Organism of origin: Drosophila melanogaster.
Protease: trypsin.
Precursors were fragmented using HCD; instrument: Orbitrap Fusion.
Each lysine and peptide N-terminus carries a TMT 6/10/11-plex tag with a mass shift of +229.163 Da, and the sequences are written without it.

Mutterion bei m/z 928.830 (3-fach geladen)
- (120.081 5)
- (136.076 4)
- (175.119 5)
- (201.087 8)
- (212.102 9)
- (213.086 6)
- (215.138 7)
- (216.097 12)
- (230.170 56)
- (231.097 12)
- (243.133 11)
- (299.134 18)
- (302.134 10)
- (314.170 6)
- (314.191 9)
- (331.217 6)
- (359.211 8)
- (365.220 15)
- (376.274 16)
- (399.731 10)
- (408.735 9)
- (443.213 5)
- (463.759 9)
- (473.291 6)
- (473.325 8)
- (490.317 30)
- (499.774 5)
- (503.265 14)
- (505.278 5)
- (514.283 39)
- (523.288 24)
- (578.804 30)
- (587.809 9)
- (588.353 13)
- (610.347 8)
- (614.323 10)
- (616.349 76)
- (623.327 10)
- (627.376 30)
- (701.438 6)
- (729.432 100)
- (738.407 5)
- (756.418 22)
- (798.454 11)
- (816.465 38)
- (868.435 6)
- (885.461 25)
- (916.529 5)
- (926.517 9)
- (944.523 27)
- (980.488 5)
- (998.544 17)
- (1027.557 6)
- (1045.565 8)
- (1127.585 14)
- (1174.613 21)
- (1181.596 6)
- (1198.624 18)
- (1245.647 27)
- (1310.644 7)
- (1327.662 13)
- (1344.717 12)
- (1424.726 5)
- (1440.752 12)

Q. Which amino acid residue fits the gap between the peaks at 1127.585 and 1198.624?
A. Between the peaks lies a gap of 71.039, matching alanine (A), for which the residue mass is 71.037.

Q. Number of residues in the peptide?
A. Residues: 21.

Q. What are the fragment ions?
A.
y2 +KN: 490.317
y3 +H: 627.376
y3++: 314.191
y4 +E: 756.418
y5 +E: 885.461
y6 +I: 998.544
y6++: 499.774
y7 +E: 1127.585
y8 +A: 1198.624
y9 +E: 1327.662
y10 +L: 1440.752
b1 +E: 359.211
b3 +SG: 503.265
b4 +L: 616.349
b5 +I: 729.432
b6 +S: 816.465
b7 +Q: 944.523
b8 +T: 1045.565
b9 +E: 1174.613
b10 +A: 1245.647
b11 +V: 1344.717
y2-NH3: 473.291
y3-NH3: 610.347
y4-H2O: 738.407
y5-NH3: 868.435
y8-NH3: 1181.596
y9-NH3: 1310.644
b6-H2O: 798.454
b7-H2O: 926.517
b8-H2O: 1027.557
a1: 331.217
a4: 588.353
a5: 701.438
a7: 916.529
int(EA): 201.087
int(TE-H2O): 213.086
int(LE-CO): 215.138
int(SQ): 216.097
int(TE): 231.097
int(LE): 243.133
int(TEA): 302.134
int(LEA): 314.170
int(LEAE): 443.213
cleaved tag: 230.170

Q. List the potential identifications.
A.
1. ESGLISQTEAVLEAEIEEHKN 99%

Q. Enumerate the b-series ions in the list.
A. b1, b3, b4, b5, b6, b7, b8, b9, b10 and b11.

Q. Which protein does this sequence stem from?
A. GH08173p (AC, Q0E8E1), residues 513 to 533; number of other genes with the same peptide: 3.